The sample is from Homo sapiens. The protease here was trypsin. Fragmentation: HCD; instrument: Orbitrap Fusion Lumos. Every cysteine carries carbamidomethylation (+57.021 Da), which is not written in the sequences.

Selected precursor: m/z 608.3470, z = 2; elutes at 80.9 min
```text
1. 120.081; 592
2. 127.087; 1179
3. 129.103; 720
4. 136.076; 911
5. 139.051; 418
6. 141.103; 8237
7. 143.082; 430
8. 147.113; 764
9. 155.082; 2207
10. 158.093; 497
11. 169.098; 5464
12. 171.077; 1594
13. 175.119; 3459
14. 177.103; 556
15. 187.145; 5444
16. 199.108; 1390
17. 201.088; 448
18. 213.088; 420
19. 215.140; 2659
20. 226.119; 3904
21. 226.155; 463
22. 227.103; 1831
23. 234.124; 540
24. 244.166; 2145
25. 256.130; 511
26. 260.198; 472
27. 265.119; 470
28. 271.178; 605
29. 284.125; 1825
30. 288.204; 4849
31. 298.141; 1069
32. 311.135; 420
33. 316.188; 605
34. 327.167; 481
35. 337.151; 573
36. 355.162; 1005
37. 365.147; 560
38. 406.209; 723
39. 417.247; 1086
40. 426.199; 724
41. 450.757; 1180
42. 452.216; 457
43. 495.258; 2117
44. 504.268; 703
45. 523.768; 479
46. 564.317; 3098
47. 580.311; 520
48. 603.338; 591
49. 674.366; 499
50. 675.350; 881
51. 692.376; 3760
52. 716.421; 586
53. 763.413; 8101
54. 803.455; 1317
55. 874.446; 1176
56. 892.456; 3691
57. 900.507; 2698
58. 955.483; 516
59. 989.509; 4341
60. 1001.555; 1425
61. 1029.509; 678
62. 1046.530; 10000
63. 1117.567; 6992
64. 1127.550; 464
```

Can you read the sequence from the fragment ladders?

The precursor has m/z 608.3470 and charge 2+, which gives a neutral mass of 1214.679 Da.

y series, C-terminal end first, starting from the mass of water plus a proton (19.018):
y1 147.113: +128.095 = K
y2 260.198: +113.085 = L/I
y4 504.268: +244.070 = a gap that could be D + E, or M(+15.99) + P
y5 603.338: +99.070 = V
y6 716.421: +113.083 = L/I
y7 803.455: +87.034 = S
y8 900.507: +97.052 = P
y9 1001.555: +101.048 = T
MH+ minus the last y ion: 214.13 = a gap that could be L/I + T

Starting from a proton (1.007), the b series reads from the N-terminus:
b2 215.140: +214.133 = a gap that could be L/I + T
b3 316.188: +101.048 = T

Result: {214.133}TPSLV{244.070}LK, incomplete where a mass is shown. I and L are not distinguished.

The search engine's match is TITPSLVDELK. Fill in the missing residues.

214.133 = TI (calculated 214.132)
244.070 = DE (calculated 244.070)
Its calculated mass is 1214.676 Da, and the precursor gives 1214.679.

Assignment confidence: 0.99
Interpreted peaks: 187.145 = a2+, 900.507 = y8+, 215.140 = b2+, 1001.555 = y9+, 803.455 = y7+, 450.757 = y8++, 147.113 = y1+, 129.103 = y1-H2O+, 504.268 = y4+, 316.188 = b3+, 603.338 = y5+, 716.421 = y6+, 260.198 = y2+